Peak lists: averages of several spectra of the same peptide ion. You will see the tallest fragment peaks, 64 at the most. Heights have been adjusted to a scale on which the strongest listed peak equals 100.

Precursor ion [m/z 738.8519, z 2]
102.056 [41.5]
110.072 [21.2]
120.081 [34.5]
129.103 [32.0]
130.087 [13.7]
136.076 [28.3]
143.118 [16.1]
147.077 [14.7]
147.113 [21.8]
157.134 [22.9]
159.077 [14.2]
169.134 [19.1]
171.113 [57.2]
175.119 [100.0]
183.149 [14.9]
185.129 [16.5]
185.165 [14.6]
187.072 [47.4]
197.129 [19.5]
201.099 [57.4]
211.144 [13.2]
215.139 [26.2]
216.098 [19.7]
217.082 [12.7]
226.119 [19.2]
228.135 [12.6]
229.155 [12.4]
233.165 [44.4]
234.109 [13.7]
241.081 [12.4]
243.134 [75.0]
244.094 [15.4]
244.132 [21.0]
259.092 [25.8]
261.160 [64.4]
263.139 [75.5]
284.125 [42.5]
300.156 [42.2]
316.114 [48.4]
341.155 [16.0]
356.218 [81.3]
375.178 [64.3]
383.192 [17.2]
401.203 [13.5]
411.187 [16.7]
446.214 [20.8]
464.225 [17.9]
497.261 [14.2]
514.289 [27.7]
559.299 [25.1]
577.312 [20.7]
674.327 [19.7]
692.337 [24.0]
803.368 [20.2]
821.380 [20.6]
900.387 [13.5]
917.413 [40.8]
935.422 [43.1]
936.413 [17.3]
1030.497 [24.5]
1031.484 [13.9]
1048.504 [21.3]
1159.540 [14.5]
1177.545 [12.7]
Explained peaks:
mz,ion
175.119,y1
464.225,y3
577.312,y4
692.337,y5
821.380,y6
935.422,y7
1048.504,y8
1177.545,y9
171.113,b2
300.156,b3
900.387,b8
375.178,y2-H2O
446.214,y3-H2O
559.299,y4-H2O
674.327,y5-H2O
803.368,y6-H2O
917.413,y7-H2O
1030.497,y8-H2O
1031.484,y8-NH3
1159.540,y9-H2O
143.118,a2
316.114,int. GEE
102.056,E immonium
936.413,y7+i
Assignment: LGEELNEDIAW[Dioxidation]R
Certainty: very high
Modified residues: dioxidation on W11; Formula: C63H97N17O24; Monoisotopic mass: 1475.6892 Da; Organism: Escherichia coli

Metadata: Species sampled: Escherichia coli. Fragmented using HCD.